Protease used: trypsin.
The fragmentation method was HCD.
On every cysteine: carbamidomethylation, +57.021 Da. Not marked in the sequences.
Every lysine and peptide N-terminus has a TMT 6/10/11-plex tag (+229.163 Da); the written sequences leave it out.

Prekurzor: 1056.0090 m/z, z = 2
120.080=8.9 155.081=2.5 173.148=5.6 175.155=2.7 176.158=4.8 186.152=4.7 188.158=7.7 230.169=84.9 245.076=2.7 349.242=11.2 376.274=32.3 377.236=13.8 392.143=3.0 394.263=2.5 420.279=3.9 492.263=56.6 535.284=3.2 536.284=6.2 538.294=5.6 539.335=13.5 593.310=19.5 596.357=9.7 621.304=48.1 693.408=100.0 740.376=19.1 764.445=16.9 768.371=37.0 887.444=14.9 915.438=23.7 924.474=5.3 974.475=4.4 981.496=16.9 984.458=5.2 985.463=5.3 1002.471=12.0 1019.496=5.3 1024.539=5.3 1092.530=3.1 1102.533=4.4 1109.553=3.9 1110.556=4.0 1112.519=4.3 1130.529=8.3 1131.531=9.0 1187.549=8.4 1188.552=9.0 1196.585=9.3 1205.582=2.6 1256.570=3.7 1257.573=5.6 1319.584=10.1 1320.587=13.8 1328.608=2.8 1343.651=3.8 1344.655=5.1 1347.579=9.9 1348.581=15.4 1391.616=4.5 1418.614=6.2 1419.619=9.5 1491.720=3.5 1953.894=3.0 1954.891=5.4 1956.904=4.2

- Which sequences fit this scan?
  FDEFFSQGCAPGYK - confident, 99%

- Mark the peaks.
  {"376.274": "y1", "539.335": "y2", "596.357": "y3", "693.408": "y4", "764.445": "y5", "924.474": "y6", "981.496": "y7", "1109.553": "y8", "1196.585": "y9", "1343.651": "y10", "377.236": "b1", "492.263": "b2", "621.304": "b3", "768.371": "b4", "915.438": "b5", "1002.471": "b6", "1130.529": "b7", "1187.549": "b8", "1347.579": "b9", "1418.614": "b10", "1092.530": "y8-17", "984.458": "b6-18", "1112.519": "b7-18", "349.242": "a1", "593.310": "a3", "740.376": "a4", "887.444": "a5", "974.475": "a6", "1102.533": "a7", "1319.584": "a9", "155.081": "internal PG", "245.076": "internal DE", "392.143": "internal DEF", "120.080": "imm(F)", "230.169": "whole tag", "985.463": "b6-18 13C", "1110.556": "y8 13C", "1131.531": "b7 13C", "1188.552": "b8 13C", "1320.587": "a9 13C", "1344.655": "y10 13C", "1348.581": "b9 13C", "1419.619": "b10 13C"}

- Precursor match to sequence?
  The theoretical value, m/z 1056.0191, yields a relative error of -9.5 ppm.